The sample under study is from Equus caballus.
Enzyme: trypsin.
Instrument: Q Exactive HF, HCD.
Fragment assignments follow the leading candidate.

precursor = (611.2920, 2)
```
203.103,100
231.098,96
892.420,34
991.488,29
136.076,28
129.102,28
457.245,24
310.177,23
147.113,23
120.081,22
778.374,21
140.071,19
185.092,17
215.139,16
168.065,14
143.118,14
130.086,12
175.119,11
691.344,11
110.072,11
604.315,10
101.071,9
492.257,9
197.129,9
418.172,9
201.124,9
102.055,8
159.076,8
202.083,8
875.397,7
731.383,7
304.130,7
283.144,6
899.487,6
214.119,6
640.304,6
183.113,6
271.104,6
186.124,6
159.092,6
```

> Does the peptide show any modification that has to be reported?
No, there is none to report.

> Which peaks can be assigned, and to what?
y1 (147.113), y2 (310.177), y3 (457.245), y4 (604.315), y5 (691.344), y6 (778.374), y7 (892.420), y8 (991.488), b2 (231.098), y1-H2O (129.102), y1-NH3 (130.086), y7-NH3 (875.397), a2 (203.103), VN-CO internal (186.124), NS internal (202.083), VN internal (214.119), E immonium (102.055), F immonium (120.081), Y immonium (136.076)

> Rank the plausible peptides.
TEVNSSFFYK
Estimated confidence: 99%

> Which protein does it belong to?
Chaperonin containing TCP1 subunit 6A (CCT6A, F7CG77), residues 235 to 244; it is shared, with other genes numbering 1.

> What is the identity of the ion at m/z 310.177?
m/z 310.177: y2, the last 2 residues (YK), charge 1+.

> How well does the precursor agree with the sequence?
The m/z should be 611.2930 in theory, so the error is -1.6 ppm.

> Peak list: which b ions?
b2.